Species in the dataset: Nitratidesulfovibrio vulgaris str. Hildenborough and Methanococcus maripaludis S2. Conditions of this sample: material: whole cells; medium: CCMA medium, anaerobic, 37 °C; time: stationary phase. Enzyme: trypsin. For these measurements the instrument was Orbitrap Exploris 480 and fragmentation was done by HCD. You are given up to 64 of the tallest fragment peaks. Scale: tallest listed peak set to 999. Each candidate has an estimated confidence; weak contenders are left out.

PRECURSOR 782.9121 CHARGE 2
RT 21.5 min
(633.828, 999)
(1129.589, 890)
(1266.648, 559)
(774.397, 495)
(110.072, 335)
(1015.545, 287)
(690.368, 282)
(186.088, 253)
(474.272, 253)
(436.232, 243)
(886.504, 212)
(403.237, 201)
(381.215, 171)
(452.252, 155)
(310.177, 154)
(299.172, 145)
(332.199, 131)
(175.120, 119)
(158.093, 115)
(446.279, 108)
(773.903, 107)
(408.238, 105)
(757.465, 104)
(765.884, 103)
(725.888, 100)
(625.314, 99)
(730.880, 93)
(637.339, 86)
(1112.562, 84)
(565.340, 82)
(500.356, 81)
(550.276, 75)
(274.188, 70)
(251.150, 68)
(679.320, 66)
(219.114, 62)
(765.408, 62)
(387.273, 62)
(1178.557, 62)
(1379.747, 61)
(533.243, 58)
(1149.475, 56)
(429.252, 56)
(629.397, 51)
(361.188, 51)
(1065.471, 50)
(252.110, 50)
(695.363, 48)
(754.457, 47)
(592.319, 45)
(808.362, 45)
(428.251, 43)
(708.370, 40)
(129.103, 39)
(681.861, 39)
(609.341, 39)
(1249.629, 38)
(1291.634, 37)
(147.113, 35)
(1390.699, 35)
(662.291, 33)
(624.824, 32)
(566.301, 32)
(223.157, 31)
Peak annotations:
110.072,immonium H
158.093,a2
175.120,y1
186.088,b2
223.157,internal LH-CO
251.150,internal LH
252.110,internal HN
274.188,y2
299.172,b3
387.273,y3
408.238,a4
436.232,b4
500.356,y4
550.276,b5
624.824,y10-H2O++
625.314,y10-NH3++
629.397,y5
633.828,y10++
662.291,b6-NH3
679.320,b6
681.861,y11-NH3++
690.368,y11++
725.888,y12++
757.465,y6
773.903,parent-H2O++
774.397,parent-NH3++
808.362,b7
886.504,y7
1015.545,y8
1065.471,b9
1112.562,y9-NH3
1129.589,y9
1178.557,b10
1249.629,y10-NH3
1266.648,y10
1291.634,b11
1390.699,b12
Best candidate: NALHNEEQELIVR
Est. probability: 0.99
Next best: n/a
Precursor error: +5.8 ppm | Intensity explained: 74% | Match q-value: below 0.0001 | Protein match: UPF0147 protein MMP1188 (MMP1188, Q6LY05) | Residues: 42-54 | Neutral mass: 1563.810 Da